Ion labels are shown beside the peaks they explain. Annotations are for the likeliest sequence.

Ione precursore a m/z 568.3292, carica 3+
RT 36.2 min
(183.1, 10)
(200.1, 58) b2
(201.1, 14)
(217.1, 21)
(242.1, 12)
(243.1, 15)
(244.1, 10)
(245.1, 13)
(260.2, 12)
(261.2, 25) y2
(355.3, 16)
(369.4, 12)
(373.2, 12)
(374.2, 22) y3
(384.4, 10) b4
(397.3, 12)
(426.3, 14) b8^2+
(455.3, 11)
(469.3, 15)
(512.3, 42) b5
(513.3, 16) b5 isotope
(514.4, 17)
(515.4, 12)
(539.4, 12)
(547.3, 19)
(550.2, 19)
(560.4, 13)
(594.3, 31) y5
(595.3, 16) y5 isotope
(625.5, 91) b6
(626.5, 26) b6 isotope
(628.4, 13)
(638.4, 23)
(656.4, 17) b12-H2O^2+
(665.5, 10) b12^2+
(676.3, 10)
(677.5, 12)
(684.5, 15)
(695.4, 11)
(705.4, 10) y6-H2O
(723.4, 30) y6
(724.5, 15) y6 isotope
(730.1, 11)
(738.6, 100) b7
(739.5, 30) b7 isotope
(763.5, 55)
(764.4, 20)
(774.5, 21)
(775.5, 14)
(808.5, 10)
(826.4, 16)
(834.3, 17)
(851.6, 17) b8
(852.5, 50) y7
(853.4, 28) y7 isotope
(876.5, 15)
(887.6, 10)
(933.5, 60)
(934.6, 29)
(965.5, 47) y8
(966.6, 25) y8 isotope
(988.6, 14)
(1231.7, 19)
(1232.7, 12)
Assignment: KAIAQILLEEGYINK (99%)
Mods: none; Formula: C78H131N19O23; Calculated mass: 1701.9665 Da; Matched intensity: 52%; Neutral mass: 1701.966 Da; Residues whose order the peaks leave open: K1-A2, I3-A4, G11-Y12, N14-K15

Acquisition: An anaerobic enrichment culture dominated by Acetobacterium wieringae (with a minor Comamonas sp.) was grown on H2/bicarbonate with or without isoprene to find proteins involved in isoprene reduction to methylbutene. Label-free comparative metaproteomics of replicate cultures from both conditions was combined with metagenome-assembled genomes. Protein digestion was performed with trypsin. Fragmentation: HCD; instrument: Orbitrap Fusion Lumos. Fragment masses are of low resolution, good to about 0.5 m/z.